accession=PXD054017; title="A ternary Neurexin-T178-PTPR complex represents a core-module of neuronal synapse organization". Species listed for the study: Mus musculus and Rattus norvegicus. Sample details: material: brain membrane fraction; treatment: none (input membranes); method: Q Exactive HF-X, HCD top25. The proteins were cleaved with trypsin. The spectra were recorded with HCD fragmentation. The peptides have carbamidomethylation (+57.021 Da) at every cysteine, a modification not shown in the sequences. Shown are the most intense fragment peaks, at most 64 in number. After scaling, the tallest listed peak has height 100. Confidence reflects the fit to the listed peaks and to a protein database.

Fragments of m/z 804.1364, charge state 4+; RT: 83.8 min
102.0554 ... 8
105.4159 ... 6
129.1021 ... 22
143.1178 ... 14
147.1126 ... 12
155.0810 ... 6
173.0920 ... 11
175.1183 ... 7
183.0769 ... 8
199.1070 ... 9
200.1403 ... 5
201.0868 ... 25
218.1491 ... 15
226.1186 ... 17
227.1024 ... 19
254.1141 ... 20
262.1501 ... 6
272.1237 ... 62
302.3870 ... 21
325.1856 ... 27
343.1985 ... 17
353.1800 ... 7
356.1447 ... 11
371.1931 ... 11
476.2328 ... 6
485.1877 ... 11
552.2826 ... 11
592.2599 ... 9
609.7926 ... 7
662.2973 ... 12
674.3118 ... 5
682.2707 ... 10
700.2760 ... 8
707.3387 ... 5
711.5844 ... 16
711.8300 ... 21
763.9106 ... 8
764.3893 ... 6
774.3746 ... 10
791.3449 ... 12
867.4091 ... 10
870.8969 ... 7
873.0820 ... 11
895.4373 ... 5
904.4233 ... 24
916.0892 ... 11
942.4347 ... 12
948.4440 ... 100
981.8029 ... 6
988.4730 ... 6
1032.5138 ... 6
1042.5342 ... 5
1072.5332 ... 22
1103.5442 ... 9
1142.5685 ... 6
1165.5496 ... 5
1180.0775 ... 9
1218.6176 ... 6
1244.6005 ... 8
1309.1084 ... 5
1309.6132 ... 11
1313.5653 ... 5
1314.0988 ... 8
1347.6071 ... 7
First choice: EAAVPEEEGGTPEKEISIEDAKLEGEEEAK - 99%
Modifications: none; Monoisotopic mass: 3212.5096 Da; Explained intensity: 68%; Protein: Ryanodine receptor 2 (Ryr2, E9Q401); Protein's organism: Mus musculus; Stretches of unproven order: E1-A2, G9-T11, P12-K14, E15-I16, S17-I18, G25-E26
Fragment annotation: a1 = 102.0554; y1-H2O = 129.1021; y1 = 147.1126; a2 = 173.0920; b2-H2O = 183.0769; internal-TP = 199.1070; y2-H2O = 200.1403; b2 = 201.0868; y2 = 218.1491; internal-PE = 227.1024; b3-H2O = 254.1141; b3 = 272.1237; a4 = 343.1985; b4-H2O = 353.1800; internal-PEE = 356.1447; b4 = 371.1931; y4 = 476.2328; internal-PEEE = 485.1877; y10++ = 552.2826; y11++ = 609.7926; y6 = 662.2973; y12++ = 674.3118; y14++ = 774.3746; y7 = 791.3449; y24+++ = 873.0820; y16++ = 895.4373; y8 = 904.4233; y25+++ = 916.0892; y26+++ = 948.4440; y9 = 1032.5138; y19++ = 1072.5332; y10 = 1103.5442; y21-H2O++ = 1142.5685; y22++ = 1180.0775; y23++ = 1244.6005; y24++ = 1309.1084; y24++ 13C = 1309.6132